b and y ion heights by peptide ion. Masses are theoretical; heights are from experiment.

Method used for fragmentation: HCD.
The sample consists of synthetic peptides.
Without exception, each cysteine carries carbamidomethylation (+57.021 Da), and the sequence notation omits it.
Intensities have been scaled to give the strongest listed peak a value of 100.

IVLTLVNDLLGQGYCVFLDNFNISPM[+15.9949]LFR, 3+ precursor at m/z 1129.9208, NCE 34
- 175.1190(85) <y1>
- 213.1598(35) <b2>
- 326.2438(28) <b3>
- 427.2915(100) <b4>
- 540.3755(27) <b5>

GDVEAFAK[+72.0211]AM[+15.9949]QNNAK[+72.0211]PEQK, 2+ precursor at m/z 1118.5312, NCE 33
- 147.1128(3) <y1>
- 272.1241(6) <b3>
- 275.1714(15) <y2>
- 404.2140(3) <y3>
- 472.2038(8) <b5>
- 501.2667(100) <y4>
- 619.2722(2) <b6>
- 690.3093(5) <b7>
- 701.3828(15) <y5>
- 772.4199(5) <y6>
- 886.4629(3) <y7>
- 890.4254(2) <b8>
- 1000.5058(6) <y8>
- 1128.5643(5) <y9>
- 1275.5997(6) <y10>
- 1346.6368(10) <y11>
- 1546.7529(3) <y12>
- 1617.7900(3) <y13>

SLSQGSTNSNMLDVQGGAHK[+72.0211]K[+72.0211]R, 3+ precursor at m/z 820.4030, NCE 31
- 175.1190(75) <y1>
- 201.1234(100) <b2>
- 288.1554(22) <b3>
- 356.7086(3) <y4^2+>
- 375.2350(8) <y2>
- 416.2140(25) <b4>
- 449.2487(19) <y7^2+>
- 473.2354(4) <b5>
- 513.2780(4) <y8^2+>
- 562.8122(7) <y9^2+>
- 575.3511(20) <y3>
- 676.8677(8) <y11^2+>
- 712.4100(16) <y4>
- 775.3581(8) <b8>
- 783.4471(6) <y5>
- 799.4094(13) <y13^2+>
- 840.4686(20) <y6>
- 842.9254(14) <y14^2+>
- 897.4901(44) <y7>
- 899.9468(3) <y15^2+>
- 950.4707(73) <y16^2+>
- 993.9867(7) <y17^2+>
- 1022.4974(43) <y18^2+>
- 1025.5487(27) <y8>
- 1124.6171(23) <y9>
- 1130.0427(8) <y20^2+>
- 1239.6440(15) <y10>
- 1352.7280(10) <y11>
- 1483.7686(2) <y12>

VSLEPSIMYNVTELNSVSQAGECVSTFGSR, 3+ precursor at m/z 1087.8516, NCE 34
- 175.1190(53) <y1>
- 187.1077(9) <b2>
- 319.1725(32) <y3>
- 429.2344(13) <b4>
- 466.2408(22) <y4>
- 654.3206(55) <y6>
- 753.3890(10) <y7>
- 913.4196(37) <y8>
- 1042.4623(12) <y9>
- 1099.4836(100) <y10>
- 1170.5208(68) <y11>
- 1298.5793(22) <y12>
- 1385.6115(74) <y13>
- 1484.6798(14) <y14>

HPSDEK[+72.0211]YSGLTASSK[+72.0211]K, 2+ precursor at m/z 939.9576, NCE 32
- 147.1128(14) <y1>
- 235.1190(100) <b2>
- 347.2289(36) <y2>
- 434.2609(9) <y3>
- 508.7196(1) <b8^2+>
- 521.2930(10) <y4>
- 592.3301(6) <y5>
- 693.3777(17) <y6>
- 766.3366(6) <b6>
- 806.4618(16) <y7>
- 863.4833(9) <y8>
- 871.4282(11) <y15^2+>
- 950.5153(19) <y9>
- 1016.4319(1) <b8>
- 1113.5786(2) <y10>
- 1186.5375(2) <b10>
- 1287.5852(2) <b11>
- 1313.6947(3) <y11>
- 1358.6223(3) <b12>
- 1557.7643(9) <y13>
- 1644.7963(22) <y14>
- 1732.8025(6) <b15>
- 1741.8490(2) <y15>

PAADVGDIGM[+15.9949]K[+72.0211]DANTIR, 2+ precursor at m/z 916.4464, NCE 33
- 169.0972(3) <b2>
- 175.1190(25) <y1>
- 240.1343(3) <b3>
- 288.2030(2) <y2>
- 355.1612(3) <b4>
- 511.2511(6) <b6>
- 626.2780(3) <b7>
- 689.3577(100) <y6>
- 739.3621(6) <b8>
- 739.3694(6) <y13^2+>

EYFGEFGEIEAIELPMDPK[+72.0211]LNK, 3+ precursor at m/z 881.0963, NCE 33
- 147.1128(5) <y1>
- 261.1557(6) <y2>
- 293.1132(9) <b2>
- 336.2080(2) <y5^2+>
- 374.2398(7) <y3>
- 440.1816(3) <b3>
- 497.2031(2) <b4>
- 507.7681(26) <y8^2+>
- 564.3101(3) <y9^2+>
- 574.3559(3) <y4>
- 626.2457(6) <b5>
- 671.4086(81) <y5>
- 773.3141(4) <b6>
- 786.4356(15) <y6>
- 830.3356(5) <b7>
- 917.4761(10) <y7>
- 959.3781(15) <b8>
- 1014.5289(100) <y8>
- 1072.4622(10) <b9>
- 1127.6129(14) <y9>
- 1201.5048(11) <b10>
- 1256.6555(8) <y10>
- 1272.5419(13) <b11>
- 1369.7396(2) <y11>
- 1385.6260(2) <b12>
- 1440.7767(2) <y12>
- 1514.6686(1) <b13>
- 1569.8192(1) <y13>

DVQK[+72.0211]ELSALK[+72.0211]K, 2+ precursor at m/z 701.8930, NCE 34
- 147.1128(95) <y1>
- 215.1026(40) <b2>
- 343.1612(20) <b3>
- 347.2289(100) <y2>
- 460.3130(26) <y3>
- 531.3501(22) <y4>
- 618.3821(59) <y5>
- 672.3199(13) <b5>
- 731.4662(56) <y6>
- 860.5088(76) <y7>
- 1060.6249(66) <y8>
- 1188.6835(23) <y9>

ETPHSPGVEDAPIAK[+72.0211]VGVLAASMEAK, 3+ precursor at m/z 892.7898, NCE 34
- 147.1128(16) <y1>
- 218.1499(14) <y2>
- 231.0975(3) <b2>
- 347.1925(7) <y3>
- 465.2092(5) <b4>
- 478.2330(14) <y4>
- 525.2303(4) <b10^2+>
- 552.2413(12) <b5>
- 560.7489(6) <b11^2+>
- 565.2650(25) <y5>
- 609.2753(7) <b12^2+>
- 636.3021(23) <y6>
- 701.3359(5) <b14^2+>
- 707.3392(38) <y7>
- 801.3939(5) <b15^2+>
- 805.3839(14) <b8>
- 820.4233(33) <y8>
- 919.4918(18) <y9>
- 934.4265(6) <b9>
- 976.5132(100) <y10>
- 1049.4534(12) <b10>
- 1075.5817(38) <y11>
- 1120.4906(43) <b11>
- 1165.5885(6) <b23^2+>
- 1275.6978(13) <y12>
- 1330.6273(9) <b13>
- 1346.7349(14) <y13>
- 1401.6644(27) <b14>
- 1601.7805(5) <b15>

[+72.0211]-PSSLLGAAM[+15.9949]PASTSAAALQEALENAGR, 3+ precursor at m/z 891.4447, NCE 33
- 175.1190(41) <y1>
- 232.1404(9) <y2>
- 417.2205(21) <y4>
- 430.2170(8) <y8^2+>
- 546.2631(24) <y5>
- 730.3842(22) <y7>
- 751.3839(8) <y15^2+>
- 859.4268(51) <y8>
- 878.9448(26) <y18^2+>
- 952.4625(8) <y19^2+>
- 987.4854(50) <y9>
- 1013.4972(23) <b10>
- 1084.5343(29) <b11>
- 1100.5695(30) <y10>
- 1171.6066(39) <y11>
- 1242.6437(21) <y12>
- 1313.6808(18) <y13>
- 1400.7129(16) <y14>
- 1501.7605(100) <y15>
- 1588.7925(18) <y16>
- 1756.8824(21) <y18>